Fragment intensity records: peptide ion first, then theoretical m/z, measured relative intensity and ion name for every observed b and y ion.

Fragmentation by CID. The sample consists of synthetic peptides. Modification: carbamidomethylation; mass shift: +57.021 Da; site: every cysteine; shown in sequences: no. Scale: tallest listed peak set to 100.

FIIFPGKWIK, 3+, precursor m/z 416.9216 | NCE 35
1. m/z 147.113 (I=1) "y1"
2. m/z 223.642 (I=1) "y3^2"
3. m/z 260.197 (I=1) "y2"
4. m/z 261.160 (I=23) "b2"
5. m/z 316.200 (I=1) "y5^2"
6. m/z 364.726 (I=13) "y6^2"
7. m/z 374.244 (I=2) "b3"
8. m/z 402.244 (I=3) "b7^2"
9. m/z 438.261 (I=9) "y7^2"
10. m/z 446.276 (I=1) "y3"
11. m/z 494.803 (I=100) "y8^2"
12. m/z 495.284 (I=67) "b8^2"
13. m/z 521.312 (I=1) "b4"
14. m/z 551.345 (I=18) "y9^2"
15. m/z 551.826 (I=18) "b9^2"
16. m/z 574.371 (I=1) "y4"
17. m/z 618.365 (I=1) "b5"
18. m/z 631.393 (I=1) "y5"
19. m/z 675.386 (I=1) "b6"
20. m/z 728.445 (I=14) "y6"
21. m/z 803.481 (I=1) "b7"
22. m/z 875.514 (I=1) "y7"
23. m/z 988.598 (I=1) "y8"
24. m/z 989.561 (I=1) "b8"

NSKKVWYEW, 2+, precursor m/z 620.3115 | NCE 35
1. m/z 202.082 (I=13) "b2"
2. m/z 205.097 (I=33) "y1"
3. m/z 279.174 (I=1) "b5^2"
4. m/z 330.177 (I=9) "b3"
5. m/z 334.140 (I=19) "y2"
6. m/z 372.214 (I=4) "b6^2"
7. m/z 453.745 (I=8) "b7^2"
8. m/z 458.272 (I=18) "b4"
9. m/z 497.203 (I=32) "y3"
10. m/z 518.267 (I=100) "b8^2"
11. m/z 519.774 (I=47) "y7^2"
12. m/z 557.341 (I=61) "b5"
13. m/z 563.290 (I=42) "y8^2"
14. m/z 683.282 (I=28) "y4"
15. m/z 743.420 (I=60) "b6"
16. m/z 782.351 (I=9) "y5"
17. m/z 906.483 (I=77) "b7"
18. m/z 910.446 (I=50) "y6"
19. m/z 1035.526 (I=53) "b8"
20. m/z 1038.541 (I=27) "y7"
21. m/z 1125.573 (I=2) "y8"

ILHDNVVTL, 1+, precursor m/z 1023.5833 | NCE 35
1. m/z 364.234 (I=4) "b3"
2. m/z 431.286 (I=1) "y4"
3. m/z 479.261 (I=6) "b4"
4. m/z 545.329 (I=1) "y5"
5. m/z 593.304 (I=9) "b5"
6. m/z 660.356 (I=1) "y6"
7. m/z 692.373 (I=77) "b6"
8. m/z 791.441 (I=100) "b7"
9. m/z 797.415 (I=23) "y7"
10. m/z 892.489 (I=44) "b8"
11. m/z 910.499 (I=7) "y8"

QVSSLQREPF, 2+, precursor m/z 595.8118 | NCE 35
1. m/z 228.134 (I=8) "b2"
2. m/z 263.139 (I=100) "y2"
3. m/z 315.166 (I=2) "b3"
4. m/z 338.674 (I=1) "y5^2"
5. m/z 392.182 (I=4) "y3"
6. m/z 395.216 (I=2) "y6^2"
7. m/z 400.225 (I=1) "b7^2"
8. m/z 402.198 (I=2) "b4"
9. m/z 438.732 (I=5) "y7^2"
10. m/z 464.746 (I=5) "b8^2"
11. m/z 482.248 (I=11) "y8^2"
12. m/z 513.272 (I=29) "b9^2"
13. m/z 515.282 (I=5) "b5"
14. m/z 531.783 (I=3) "y9^2"
15. m/z 548.283 (I=34) "y4"
16. m/z 643.341 (I=6) "b6"
17. m/z 676.341 (I=30) "y5"
18. m/z 789.425 (I=7) "y6"
19. m/z 799.442 (I=5) "b7"
20. m/z 876.457 (I=8) "y7"
21. m/z 928.485 (I=71) "b8"
22. m/z 963.489 (I=36) "y8"
23. m/z 1025.537 (I=2) "b9"
24. m/z 1062.558 (I=1) "y9"

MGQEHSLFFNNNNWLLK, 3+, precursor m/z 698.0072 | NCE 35
1. m/z 260.197 (I=26) "y2"
2. m/z 280.184 (I=1) "y4^2"
3. m/z 292.118 (I=1) "b5^2"
4. m/z 317.128 (I=4) "b3"
5. m/z 335.634 (I=1) "b6^2"
6. m/z 337.205 (I=1) "y5^2"
7. m/z 373.281 (I=23) "y3"
8. m/z 392.176 (I=4) "b7^2"
9. m/z 394.227 (I=3) "y6^2"
10. m/z 446.170 (I=2) "b4"
11. m/z 451.248 (I=17) "y7^2"
12. m/z 465.711 (I=12) "b8^2"
13. m/z 508.270 (I=60) "y8^2"
14. m/z 539.245 (I=32) "b9^2"
15. m/z 559.360 (I=29) "y4"
16. m/z 581.804 (I=85) "y9^2"
17. m/z 583.229 (I=14) "b5"
18. m/z 596.266 (I=41) "b10^2"
19. m/z 653.288 (I=43) "b11^2"
20. m/z 655.338 (I=34) "y10^2"
21. m/z 670.261 (I=31) "b6"
22. m/z 673.403 (I=35) "y5"
23. m/z 710.309 (I=8) "b12^2"
24. m/z 755.396 (I=6) "y12^2"
25. m/z 767.331 (I=13) "b13^2"
26. m/z 783.345 (I=27) "b7"
27. m/z 787.446 (I=37) "y6"
28. m/z 823.926 (I=6) "y13^2"
29. m/z 860.370 (I=14) "b14^2"
30. m/z 888.447 (I=100) "y14^2"
31. m/z 901.489 (I=63) "y7"
32. m/z 916.912 (I=51) "b15^2"
33. m/z 930.414 (I=63) "b8"
34. m/z 952.476 (I=8) "y15^2"
35. m/z 973.454 (I=83) "b16^2"
36. m/z 1015.532 (I=41) "y8"
37. m/z 1077.482 (I=24) "b9"
38. m/z 1162.600 (I=11) "y9"
39. m/z 1191.525 (I=8) "b10"
40. m/z 1305.568 (I=1) "b11"
41. m/z 1309.669 (I=3) "y10"
42. m/z 1419.611 (I=1) "b12"

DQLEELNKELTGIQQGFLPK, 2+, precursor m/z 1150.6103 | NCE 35
1. m/z 357.177 (I=10) "b3"
2. m/z 357.250 (I=10) "y3"
3. m/z 486.219 (I=7) "b4"
4. m/z 504.318 (I=4) "y4"
5. m/z 561.340 (I=18) "y5"
6. m/z 601.351 (I=1) "y11^2"
7. m/z 615.262 (I=12) "b5"
8. m/z 657.333 (I=1) "b11^2"
9. m/z 685.844 (I=3) "b12^2"
10. m/z 689.398 (I=15) "y6"
11. m/z 728.346 (I=20) "b6"
12. m/z 729.919 (I=5) "y13^2"
13. m/z 742.386 (I=2) "b13^2"
14. m/z 786.941 (I=5) "y14^2"
15. m/z 806.415 (I=1) "b14^2"
16. m/z 817.457 (I=41) "y7"
17. m/z 842.389 (I=11) "b7"
18. m/z 843.483 (I=9) "y15^2"
19. m/z 870.444 (I=5) "b15^2"
20. m/z 898.955 (I=19) "b16^2"
21. m/z 908.004 (I=21) "y16^2"
22. m/z 930.541 (I=17) "y8"
23. m/z 970.484 (I=10) "b8"
24. m/z 972.489 (I=17) "b17^2"
25. m/z 972.525 (I=17) "y17^2"
26. m/z 987.562 (I=90) "y9"
27. m/z 1029.031 (I=25) "b18^2"
28. m/z 1029.068 (I=25) "y18^2"
29. m/z 1077.557 (I=5) "b19^2"
30. m/z 1088.610 (I=91) "y10"
31. m/z 1093.097 (I=82) "y19^2"
32. m/z 1099.527 (I=42) "b9"
33. m/z 1201.694 (I=67) "y11"
34. m/z 1212.611 (I=41) "b10"
35. m/z 1313.658 (I=30) "b11"
36. m/z 1330.737 (I=100) "y12"
37. m/z 1370.680 (I=8) "b12"
38. m/z 1458.832 (I=45) "y13"
39. m/z 1483.764 (I=32) "b13"
40. m/z 1572.874 (I=50) "y14"
41. m/z 1611.822 (I=13) "b14"
42. m/z 1685.958 (I=19) "y15"
43. m/z 1739.881 (I=9) "b15"
44. m/z 1796.902 (I=4) "b16"
45. m/z 1815.001 (I=10) "y16"
46. m/z 1943.971 (I=16) "b17"
47. m/z 1944.044 (I=16) "y17"

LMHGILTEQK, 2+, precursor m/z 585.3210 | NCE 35
1. m/z 245.132 (I=3) "b2"
2. m/z 275.171 (I=5) "y2"
3. m/z 333.194 (I=1) "b6^2"
4. m/z 366.219 (I=2) "y6^2"
5. m/z 382.191 (I=11) "b3"
6. m/z 404.214 (I=1) "y3"
7. m/z 439.212 (I=4) "b4"
8. m/z 448.239 (I=1) "b8^2"
9. m/z 463.259 (I=100) "y8^2"
10. m/z 505.262 (I=6) "y4"
11. m/z 512.268 (I=1) "b9^2"
12. m/z 528.779 (I=8) "y9^2"
13. m/z 552.296 (I=9) "b5"
14. m/z 618.346 (I=9) "y5"
15. m/z 665.380 (I=6) "b6"
16. m/z 731.430 (I=4) "y6"
17. m/z 766.428 (I=2) "b7"
18. m/z 788.451 (I=21) "y7"
19. m/z 895.471 (I=7) "b8"
20. m/z 925.510 (I=8) "y8"
21. m/z 1023.529 (I=4) "b9"
22. m/z 1056.551 (I=1) "y9"

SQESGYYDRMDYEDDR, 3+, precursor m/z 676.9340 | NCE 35
1. m/z 216.098 (I=4) "b2"
2. m/z 290.146 (I=3) "y2"
3. m/z 345.140 (I=2) "b3"
4. m/z 349.143 (I=1) "y5^2"
5. m/z 405.173 (I=1) "y3"
6. m/z 432.173 (I=2) "b4"
7. m/z 472.177 (I=1) "y7^2"
8. m/z 489.194 (I=1) "b5"
9. m/z 534.215 (I=1) "y4"
10. m/z 543.728 (I=1) "b9^2"
11. m/z 550.227 (I=3) "y8^2"
12. m/z 607.741 (I=2) "y9^2"
13. m/z 609.248 (I=1) "b10^2"
14. m/z 652.257 (I=2) "b6"
15. m/z 689.272 (I=6) "y10^2"
16. m/z 697.279 (I=3) "y5"
17. m/z 748.293 (I=1) "b12^2"
18. m/z 770.804 (I=3) "y11^2"
19. m/z 799.315 (I=16) "y12^2"
20. m/z 812.306 (I=2) "y6"
21. m/z 812.815 (I=2) "b13^2"
22. m/z 815.321 (I=1) "b7"
23. m/z 842.831 (I=38) "y13^2"
24. m/z 870.328 (I=4) "b14^2"
25. m/z 907.352 (I=100) "y14^2"
26. m/z 927.842 (I=1) "b15^2"
27. m/z 930.348 (I=1) "b8"
28. m/z 943.346 (I=1) "y7"
29. m/z 971.381 (I=1) "y15^2"
30. m/z 1086.449 (I=1) "b9"
31. m/z 1099.447 (I=1) "y8"
32. m/z 1217.489 (I=1) "b10"
33. m/z 1332.516 (I=1) "b11"
34. m/z 1377.538 (I=1) "y10"

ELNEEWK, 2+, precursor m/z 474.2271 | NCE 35
1. m/z 147.113 (I=20) "y1"
2. m/z 243.134 (I=7) "b2"
3. m/z 296.142 (I=1) "y4^2"
4. m/z 333.192 (I=76) "y2"
5. m/z 353.164 (I=30) "y5^2"
6. m/z 357.177 (I=1) "b3"
7. m/z 409.706 (I=1) "y6^2"
8. m/z 462.235 (I=100) "y3"
9. m/z 486.219 (I=1) "b4"
10. m/z 591.277 (I=36) "y4"
11. m/z 615.262 (I=4) "b5"
12. m/z 705.320 (I=32) "y5"
13. m/z 801.341 (I=2) "b6"
14. m/z 818.404 (I=1) "y6"

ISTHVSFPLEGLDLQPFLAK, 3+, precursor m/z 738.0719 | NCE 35
1. m/z 218.150 (I=3) "y2"
2. m/z 302.171 (I=1) "b3"
3. m/z 313.169 (I=1) "b6^2"
4. m/z 331.234 (I=3) "y3"
5. m/z 352.211 (I=1) "y6^2"
6. m/z 386.703 (I=1) "b7^2"
7. m/z 408.753 (I=2) "y7^2"
8. m/z 435.229 (I=2) "b8^2"
9. m/z 439.230 (I=1) "b4"
10. m/z 466.266 (I=1) "y8^2"
11. m/z 478.302 (I=3) "y4"
12. m/z 491.771 (I=4) "b9^2"
13. m/z 522.808 (I=4) "y9^2"
14. m/z 538.298 (I=3) "b5"
15. m/z 551.319 (I=3) "y10^2"
16. m/z 556.293 (I=13) "b10^2"
17. m/z 575.355 (I=100) "y5"
18. m/z 584.803 (I=13) "b11^2"
19. m/z 615.840 (I=5) "y11^2"
20. m/z 625.330 (I=10) "b6"
21. m/z 641.346 (I=28) "b12^2"
22. m/z 698.859 (I=69) "b13^2"
23. m/z 703.414 (I=44) "y6"
24. m/z 755.401 (I=20) "b14^2"
25. m/z 772.399 (I=15) "b7"
26. m/z 794.443 (I=2) "y14^2"
27. m/z 816.498 (I=29) "y7"
28. m/z 819.430 (I=76) "b15^2"
29. m/z 837.959 (I=1) "y15^2"
30. m/z 867.957 (I=4) "b16^2"
31. m/z 869.452 (I=2) "b8"
32. m/z 887.493 (I=1) "y16^2"
33. m/z 931.525 (I=52) "y8"
34. m/z 941.491 (I=12) "b17^2"
35. m/z 982.536 (I=9) "b9"
36. m/z 998.033 (I=65) "b18^2"
37. m/z 1006.546 (I=1) "y18^2"
38. m/z 1033.552 (I=26) "b19^2"
39. m/z 1044.609 (I=4) "y9"
40. m/z 1101.630 (I=16) "y10"
41. m/z 1111.578 (I=7) "b10"
42. m/z 1168.600 (I=7) "b11"
43. m/z 1230.673 (I=3) "y11"
44. m/z 1281.684 (I=2) "b12"
45. m/z 1343.757 (I=1) "y12"
46. m/z 1396.711 (I=1) "b13"
47. m/z 1637.853 (I=1) "b15"

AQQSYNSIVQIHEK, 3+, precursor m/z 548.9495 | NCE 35
1. m/z 200.103 (I=54) "b2"
2. m/z 207.111 (I=1) "y3^2"
3. m/z 263.653 (I=1) "y4^2"
4. m/z 276.155 (I=5) "y2"
5. m/z 327.682 (I=1) "y5^2"
6. m/z 328.162 (I=14) "b3"
7. m/z 377.216 (I=11) "y6^2"
8. m/z 413.214 (I=8) "y3"
9. m/z 415.194 (I=6) "b4"
10. m/z 433.758 (I=3) "y7^2"
11. m/z 477.274 (I=6) "y8^2"
12. m/z 526.298 (I=13) "y4"
13. m/z 534.296 (I=10) "y9^2"
14. m/z 578.257 (I=2) "b5"
15. m/z 654.357 (I=19) "y5"
16. m/z 659.344 (I=100) "y11^2"
17. m/z 685.347 (I=5) "b12^2"
18. m/z 692.300 (I=2) "b6"
19. m/z 749.868 (I=5) "b13^2"
20. m/z 753.425 (I=40) "y6"
21. m/z 779.332 (I=49) "b7"
22. m/z 787.402 (I=2) "y13^2"
23. m/z 866.509 (I=4) "y7"
24. m/z 892.416 (I=4) "b8"
25. m/z 953.541 (I=3) "y8"
26. m/z 991.484 (I=1) "b9"
27. m/z 1067.584 (I=2) "y9"
28. m/z 1119.543 (I=1) "b10"
29. m/z 1230.648 (I=1) "y10"
30. m/z 1232.627 (I=1) "b11"
31. m/z 1317.680 (I=1) "y11"
32. m/z 1369.686 (I=1) "b12"